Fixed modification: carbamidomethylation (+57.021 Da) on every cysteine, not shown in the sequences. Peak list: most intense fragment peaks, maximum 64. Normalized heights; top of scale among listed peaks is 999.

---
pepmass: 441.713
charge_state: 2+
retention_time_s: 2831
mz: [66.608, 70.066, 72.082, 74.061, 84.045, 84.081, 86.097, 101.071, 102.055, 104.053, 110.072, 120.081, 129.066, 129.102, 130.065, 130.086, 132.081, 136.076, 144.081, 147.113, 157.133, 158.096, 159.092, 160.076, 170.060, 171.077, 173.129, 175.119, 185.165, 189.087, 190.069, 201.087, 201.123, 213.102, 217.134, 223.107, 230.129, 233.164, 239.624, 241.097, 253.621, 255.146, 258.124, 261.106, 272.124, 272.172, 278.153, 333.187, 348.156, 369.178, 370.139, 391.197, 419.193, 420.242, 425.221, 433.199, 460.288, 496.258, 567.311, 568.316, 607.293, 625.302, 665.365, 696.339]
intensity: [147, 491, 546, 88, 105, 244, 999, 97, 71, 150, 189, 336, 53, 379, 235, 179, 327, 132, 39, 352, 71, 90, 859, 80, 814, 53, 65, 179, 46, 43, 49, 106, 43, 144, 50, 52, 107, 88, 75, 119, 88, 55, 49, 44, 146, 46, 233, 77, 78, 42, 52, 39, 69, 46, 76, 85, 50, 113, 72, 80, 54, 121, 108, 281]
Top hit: WAEAFMK (confident, 99%)
Molecular formula: C42H59N9O10S
Calculated monoisotopic mass: 881.4106 Da
Bonds covered: 6 of 6
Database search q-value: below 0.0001
Source protein: Phosphate-binding protein (pstS, Q1D323)
Position in protein: 40-46
Species: Myxococcus xanthus
Residues whose order the peaks leave open: none
Labelled peaks:
147.11,y1
278.15,y2
425.22,y3
496.26,y4
625.30,y5
696.34,y6
258.12,b2
129.10,y1-18
130.09,y1-17
607.29,y5-18
230.13,a2
433.20,prec-17(2+)
272.12,int(AEA)
348.16,int(EAF)
419.19,int(AEAF)
84.05,immonium E-18
84.08,immonium K-17
102.06,immonium E
104.05,immonium M
120.08,immonium F
159.09,immonium W

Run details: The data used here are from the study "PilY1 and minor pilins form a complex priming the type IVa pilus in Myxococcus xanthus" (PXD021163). The origin of the sample is Myxococcus xanthus DK 1622. Sample conditions: strain: DK1622 derivative. Proteolytic enzyme: trypsin. Spectrometer: Q Exactive.